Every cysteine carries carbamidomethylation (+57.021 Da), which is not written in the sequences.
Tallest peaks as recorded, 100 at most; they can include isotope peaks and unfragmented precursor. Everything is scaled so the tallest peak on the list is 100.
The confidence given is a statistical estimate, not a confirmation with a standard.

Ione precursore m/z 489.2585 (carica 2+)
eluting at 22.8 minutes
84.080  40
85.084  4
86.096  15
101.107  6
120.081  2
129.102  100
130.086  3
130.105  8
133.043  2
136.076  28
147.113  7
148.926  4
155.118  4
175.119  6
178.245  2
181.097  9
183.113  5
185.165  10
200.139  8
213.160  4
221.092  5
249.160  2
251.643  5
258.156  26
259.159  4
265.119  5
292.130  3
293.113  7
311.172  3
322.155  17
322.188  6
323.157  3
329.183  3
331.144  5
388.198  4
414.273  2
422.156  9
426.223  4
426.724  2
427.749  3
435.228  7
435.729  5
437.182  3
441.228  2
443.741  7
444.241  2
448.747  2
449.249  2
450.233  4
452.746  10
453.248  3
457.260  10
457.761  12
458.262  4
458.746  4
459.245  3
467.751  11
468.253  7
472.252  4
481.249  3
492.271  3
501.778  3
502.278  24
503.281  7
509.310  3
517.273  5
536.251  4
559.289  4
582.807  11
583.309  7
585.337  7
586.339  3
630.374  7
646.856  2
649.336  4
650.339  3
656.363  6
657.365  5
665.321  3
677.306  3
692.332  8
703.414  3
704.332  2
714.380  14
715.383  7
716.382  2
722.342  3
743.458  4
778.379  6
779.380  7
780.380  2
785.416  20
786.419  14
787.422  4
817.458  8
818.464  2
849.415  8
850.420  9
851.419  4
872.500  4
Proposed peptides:
1. KAELVDM[Oxidation]R [0.99]
Elemental formula: C40H72N12O14S | Cleavages seen: 7 of 7 | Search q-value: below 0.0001 | Observed mass: 976.502 Da | Residues whose order the peaks leave open: none
Assigned peaks: 84.080 immonium K-NH3, 85.084 immonium K-NH3 13C, 86.096 immonium L/I, 101.107 a1, 175.119 y1, 183.113 b2-NH3, 200.139 b2, 258.156 y2-CH4SO, 259.159 y2-CH4SO 13C, 311.172 b3-H2O, 322.155 y2, 323.157 y2 13C, 329.183 b3, 437.182 y3, 457.260 p-CH4SO++, 472.252 y4-CH4SO, 536.251 y4, 585.337 y5-CH4SO, 586.339 y5-CH4SO 13C, 649.336 y5, 650.339 y5 13C, 656.363 b6, 714.380 y6-CH4SO, 715.383 y6-CH4SO 13C, 716.382 y6-CH4SO 13C2, 778.379 y6, 785.416 y7-CH4SO, 786.419 y7-CH4SO 13C, 787.422 y7-CH4SO 13C2, 849.415 y7, 850.420 y7 13C, 851.419 y7 13C2

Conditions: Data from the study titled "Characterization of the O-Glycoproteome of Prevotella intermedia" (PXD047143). The sample was obtained from Prevotella intermedia ATCC 25611 = DSM 20706. The sample: strain: ATCC 25611. Protein cleavage by trypsin. The spectra were recorded on Orbitrap Fusion Lumos.